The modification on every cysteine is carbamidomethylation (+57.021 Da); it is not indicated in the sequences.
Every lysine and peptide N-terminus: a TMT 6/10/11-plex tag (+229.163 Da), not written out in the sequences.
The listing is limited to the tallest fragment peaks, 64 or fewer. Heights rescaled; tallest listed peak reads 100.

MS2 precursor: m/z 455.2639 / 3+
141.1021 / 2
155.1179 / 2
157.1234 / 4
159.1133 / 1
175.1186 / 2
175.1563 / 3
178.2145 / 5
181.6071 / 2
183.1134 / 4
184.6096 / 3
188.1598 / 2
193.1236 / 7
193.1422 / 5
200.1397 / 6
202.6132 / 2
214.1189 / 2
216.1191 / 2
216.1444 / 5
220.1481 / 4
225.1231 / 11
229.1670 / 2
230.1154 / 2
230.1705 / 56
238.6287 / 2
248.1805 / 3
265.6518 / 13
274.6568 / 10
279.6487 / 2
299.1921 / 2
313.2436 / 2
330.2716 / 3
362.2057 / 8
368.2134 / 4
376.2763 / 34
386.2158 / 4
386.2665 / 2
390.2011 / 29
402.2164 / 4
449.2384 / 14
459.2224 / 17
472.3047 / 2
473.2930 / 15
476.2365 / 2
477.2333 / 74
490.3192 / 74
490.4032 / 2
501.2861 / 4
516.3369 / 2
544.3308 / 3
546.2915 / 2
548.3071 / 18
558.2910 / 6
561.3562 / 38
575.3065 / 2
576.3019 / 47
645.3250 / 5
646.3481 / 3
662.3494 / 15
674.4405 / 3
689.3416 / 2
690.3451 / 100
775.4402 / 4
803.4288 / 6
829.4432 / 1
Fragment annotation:
internal-VN	214.1189
whole tag	230.1705
a1	362.2057
y1	376.2763
b1	390.2011
a2	449.2384
b2-H2O	459.2224
y2-NH3	473.2930
b2	477.2333
y2	490.3192
y3-NH3	544.3308
a3	548.3071
b3-H2O	558.2910
y3	561.3562
b3	576.3019
a4	662.3494
y4	674.4405
b4	690.3451
b5	803.4288
Match: CSVNLANK
Match probability: 99%
Modifications: only the fixed ones | Formula: C52[13C]8H104N14[15N]2O17S | Monoisotopic mass: 1362.7695 Da | Mass error: +0.3 ppm | Share of listed intensity explained: 78% | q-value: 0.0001 | Observed mass: 1362.770 Da | Residues whose order the peaks leave open: none

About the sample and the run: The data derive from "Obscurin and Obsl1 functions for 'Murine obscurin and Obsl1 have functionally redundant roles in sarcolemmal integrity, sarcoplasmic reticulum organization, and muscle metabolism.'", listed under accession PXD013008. The sample originates from Mus musculus. Whole muscle lysed, acto-myosin removed by precipitation, trypsin digest, isobaric TMT labelling, pooled and fractionated by high pH reverse phase; nano UPLC C18 on Orbitrap with HCD and EThcD fragmentation. Conditions of this sample: run type: fraction series; material: soleus muscle. Digested with trypsin. Acquisition: HCD on LTQ Orbitrap Elite.